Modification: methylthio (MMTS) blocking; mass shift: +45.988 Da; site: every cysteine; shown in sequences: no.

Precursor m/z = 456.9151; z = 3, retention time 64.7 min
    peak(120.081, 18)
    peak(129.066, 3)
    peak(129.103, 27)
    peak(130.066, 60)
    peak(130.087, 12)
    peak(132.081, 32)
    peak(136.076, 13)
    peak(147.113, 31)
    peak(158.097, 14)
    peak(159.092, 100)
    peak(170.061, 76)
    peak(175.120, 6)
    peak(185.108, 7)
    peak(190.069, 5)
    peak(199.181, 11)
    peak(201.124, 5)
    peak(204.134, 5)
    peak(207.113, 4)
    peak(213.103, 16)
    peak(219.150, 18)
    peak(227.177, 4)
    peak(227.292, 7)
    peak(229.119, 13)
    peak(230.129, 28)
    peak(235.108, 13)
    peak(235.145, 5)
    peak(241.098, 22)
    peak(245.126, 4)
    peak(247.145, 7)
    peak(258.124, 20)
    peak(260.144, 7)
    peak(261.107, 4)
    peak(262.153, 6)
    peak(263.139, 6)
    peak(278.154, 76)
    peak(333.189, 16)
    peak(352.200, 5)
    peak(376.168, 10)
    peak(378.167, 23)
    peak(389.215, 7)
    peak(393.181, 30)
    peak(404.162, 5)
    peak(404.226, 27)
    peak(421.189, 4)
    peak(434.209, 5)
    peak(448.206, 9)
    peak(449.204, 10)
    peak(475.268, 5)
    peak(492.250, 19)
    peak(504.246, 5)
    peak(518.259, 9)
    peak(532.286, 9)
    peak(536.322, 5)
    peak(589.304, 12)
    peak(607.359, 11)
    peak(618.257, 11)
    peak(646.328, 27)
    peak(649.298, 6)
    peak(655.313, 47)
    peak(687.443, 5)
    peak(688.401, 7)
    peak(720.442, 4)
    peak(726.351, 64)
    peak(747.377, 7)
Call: TIHLAALMEGQGK
Confidence in the match: probable
Modifications: none
Elemental formula: C59H101N17O18S
Calculated mass: 1367.7231 Da
Precursor mass error: +0.3 ppm
Explained intensity: 11%
Cleavages seen: 8 of 12
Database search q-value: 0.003
Residues whose order the peaks leave open: T1-H3, L4-A5, G10-Q11
Fragment annotation:
ion	m/z
y1+	147.113
y2+	204.134
y4+	389.215
y5+	518.259
y6+	649.298
b3+	352.200
b5+	536.322
b6+	607.359
b7+	720.442
y1-H2O+	129.103
y1-NH3+	130.087

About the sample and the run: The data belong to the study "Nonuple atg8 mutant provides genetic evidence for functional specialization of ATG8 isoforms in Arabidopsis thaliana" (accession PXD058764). The sample analysed here came from Arabidopsis thaliana. Recorded for this sample: strain: Col-0; material: seedlings, 7-day-old; extract: streptavidin pull-down of biotinylated proteins, on-bead trypsin digest. The proteins underwent trypsin digestion. MS2 spectra: HCD, acquired on Orbitrap Exploris 480.